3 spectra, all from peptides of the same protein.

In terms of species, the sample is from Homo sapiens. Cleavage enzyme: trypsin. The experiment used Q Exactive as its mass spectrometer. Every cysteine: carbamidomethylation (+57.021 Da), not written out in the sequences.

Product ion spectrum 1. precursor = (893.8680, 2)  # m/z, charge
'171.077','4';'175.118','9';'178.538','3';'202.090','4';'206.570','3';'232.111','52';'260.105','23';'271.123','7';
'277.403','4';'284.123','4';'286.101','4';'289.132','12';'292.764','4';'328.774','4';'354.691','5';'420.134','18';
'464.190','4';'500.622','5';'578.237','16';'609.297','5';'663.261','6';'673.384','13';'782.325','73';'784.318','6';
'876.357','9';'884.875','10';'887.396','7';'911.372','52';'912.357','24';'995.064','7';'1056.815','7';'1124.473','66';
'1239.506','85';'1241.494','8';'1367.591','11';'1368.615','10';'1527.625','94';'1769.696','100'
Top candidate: CVCKDNVEGFNCER
Posterior probability: 99%
Lower-ranked matches: none
Peak assignments:
y(1) 175.118
a(2) 232.111
b(2) 260.105
internal CK 289.132
b(3) 420.134
y(3) 464.190
y(4) 578.237
b(5) 663.261
y(6) 782.325
b(7) 876.357
prec-H2O++ 884.875
y(7) 911.372
y(9) 1124.473
y(10) 1239.506
y(11) 1367.591
y(12) 1527.625

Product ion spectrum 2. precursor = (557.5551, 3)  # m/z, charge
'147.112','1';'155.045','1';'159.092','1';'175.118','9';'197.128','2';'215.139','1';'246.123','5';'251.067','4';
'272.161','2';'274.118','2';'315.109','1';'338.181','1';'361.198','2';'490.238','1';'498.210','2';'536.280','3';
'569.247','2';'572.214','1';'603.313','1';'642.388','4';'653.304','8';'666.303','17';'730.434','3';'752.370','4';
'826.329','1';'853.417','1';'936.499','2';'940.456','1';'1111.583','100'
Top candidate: SWPGCQECPACYR
Posterior probability: 99%
Lower-ranked matches: none
Peak assignments:
immonium W 159.092
y(1) 175.118
a(2) 246.123
b(2) 274.118
internal PGC 315.109
y(2) 338.181
y(3) 498.210
y(4) 569.247
internal PGCQE 572.214
y(5) 666.303
y(6) 826.329

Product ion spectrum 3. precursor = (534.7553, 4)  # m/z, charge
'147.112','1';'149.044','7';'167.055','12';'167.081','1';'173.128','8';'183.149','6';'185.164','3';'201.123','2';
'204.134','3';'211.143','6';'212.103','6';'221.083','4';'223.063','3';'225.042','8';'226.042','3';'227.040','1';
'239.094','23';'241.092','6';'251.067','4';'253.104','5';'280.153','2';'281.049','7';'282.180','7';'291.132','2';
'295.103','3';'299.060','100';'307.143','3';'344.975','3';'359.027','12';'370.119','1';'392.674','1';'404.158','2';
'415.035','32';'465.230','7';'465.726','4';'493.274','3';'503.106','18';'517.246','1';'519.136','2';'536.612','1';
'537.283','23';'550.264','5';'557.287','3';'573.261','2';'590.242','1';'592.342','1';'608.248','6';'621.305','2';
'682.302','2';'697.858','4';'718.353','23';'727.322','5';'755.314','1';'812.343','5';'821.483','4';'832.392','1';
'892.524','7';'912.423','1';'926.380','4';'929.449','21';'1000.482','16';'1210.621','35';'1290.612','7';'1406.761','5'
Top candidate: CKDGFFGNPLAPNPADKCK
Posterior probability: 99%
Lower-ranked matches: none
Peak assignments:
y(1) 147.112
internal PLA 282.180
y(2) 307.143
b(3) 404.158
y(8)++ 465.230
internal PLAPN 493.274
y(4) 550.264
y(10)++ 557.287
b(5)-H2O 590.242
b(5) 608.248
y(5) 621.305
y(6) 718.353
a(6) 727.322
b(6) 755.314
b(7) 812.343
y(7) 832.392
y(8)-NH3 912.423
b(8) 926.380
y(8) 929.449
y(9) 1000.482
y(11) 1210.621

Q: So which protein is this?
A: Laminin subunit gamma-1 (LAMC1, P11047).